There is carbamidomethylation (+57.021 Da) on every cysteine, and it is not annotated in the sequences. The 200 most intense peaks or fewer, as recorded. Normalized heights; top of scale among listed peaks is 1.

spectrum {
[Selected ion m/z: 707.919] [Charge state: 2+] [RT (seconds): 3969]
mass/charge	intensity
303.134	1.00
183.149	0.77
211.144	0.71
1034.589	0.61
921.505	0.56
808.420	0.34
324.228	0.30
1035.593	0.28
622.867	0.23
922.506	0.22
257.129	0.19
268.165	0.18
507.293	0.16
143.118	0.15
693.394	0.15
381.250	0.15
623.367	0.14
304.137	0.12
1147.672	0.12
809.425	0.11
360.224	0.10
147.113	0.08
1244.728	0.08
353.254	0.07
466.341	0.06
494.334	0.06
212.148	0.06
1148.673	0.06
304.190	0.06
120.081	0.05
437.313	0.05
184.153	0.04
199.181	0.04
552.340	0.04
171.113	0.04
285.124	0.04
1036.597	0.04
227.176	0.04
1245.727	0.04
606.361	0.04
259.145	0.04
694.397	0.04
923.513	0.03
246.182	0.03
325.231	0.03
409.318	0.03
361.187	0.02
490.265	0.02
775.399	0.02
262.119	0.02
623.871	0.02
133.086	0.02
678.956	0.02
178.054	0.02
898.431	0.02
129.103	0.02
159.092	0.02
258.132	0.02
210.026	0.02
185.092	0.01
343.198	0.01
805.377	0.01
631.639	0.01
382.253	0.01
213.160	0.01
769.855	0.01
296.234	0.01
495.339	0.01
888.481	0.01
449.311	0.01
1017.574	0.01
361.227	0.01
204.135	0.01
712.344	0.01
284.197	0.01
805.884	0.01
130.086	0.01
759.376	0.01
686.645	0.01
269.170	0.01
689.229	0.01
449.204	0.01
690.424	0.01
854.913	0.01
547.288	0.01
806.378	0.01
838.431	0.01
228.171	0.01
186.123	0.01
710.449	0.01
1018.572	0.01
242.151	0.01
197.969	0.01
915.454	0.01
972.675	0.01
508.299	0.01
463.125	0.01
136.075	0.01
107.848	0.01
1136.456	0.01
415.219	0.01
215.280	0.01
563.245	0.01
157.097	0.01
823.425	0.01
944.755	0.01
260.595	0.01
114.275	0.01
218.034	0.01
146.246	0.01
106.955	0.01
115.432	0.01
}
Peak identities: 183.149 internal LP-CO, 211.144 internal LP, 1034.589 y9, 921.505 y8, 808.420 y7, 324.228 internal LPI, 1035.593 y9 M+1, 622.867 y11++, 922.506 y8 M+1, 268.165 b3, 507.293 y4, 143.118 a2, 693.394 y6, 381.250 b4, 623.367 y11++ M+1, 1147.672 y10, 809.425 y7 M+1, 360.224 y3, 147.113 y1, 1244.728 y11, 353.254 a4, 466.341 a5, 494.334 b5, 212.148 internal LP M+1, 1148.673 y10 M+1, 120.081 immonium F, 437.313 internal LPII, 184.153 internal LP-CO M+1, 199.181 internal II-CO, 552.340 internal PIILD, 171.113 b2, 1036.597 y9 M+2, 227.176 internal II, 1245.727 y11 M+1, 606.361 y5, 694.397 y6 M+1, 923.513 y8 M+2, 246.182 y2, 325.231 internal LPI M+1, 361.187 internal VFN, 490.265 y4-NH3, 262.119 internal FN, 623.871 y11++ M+2, 129.103 y1-H2O, 343.198 y3-NH3, 382.253 b4 M+1, 495.339 b5 M+1, 361.227 y3 M+1, 130.086 y1-NH3, 269.170 b3 M+1, 449.204 internal DSVF, 228.171 y2-H2O, 508.299 y4 M+1, 415.219 internal LDSV
Best candidate: GLPIILDSVFNVK, confident
Calculated mass: 1413.8232 Da
Explained intensity: 76%
Backbone bonds with an ion: 11 of 12
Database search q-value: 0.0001
Protein's organism: Synechocystis sp.

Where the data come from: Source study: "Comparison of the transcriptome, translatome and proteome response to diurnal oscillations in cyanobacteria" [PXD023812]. Taxon: Synechocystis sp. PCC 6803 substr. GT-I. Experimental condition: strain: PCC 6803 substrain GT-I; material: cells; medium: BG-11; setting: turbidostat photobioreactor, artificial day-night light regime, 7% CO2. The protein sample was treated with trypsin for digestion. The peptide ions were fragmented by HCD; the mass spectrometer was Q Exactive HF.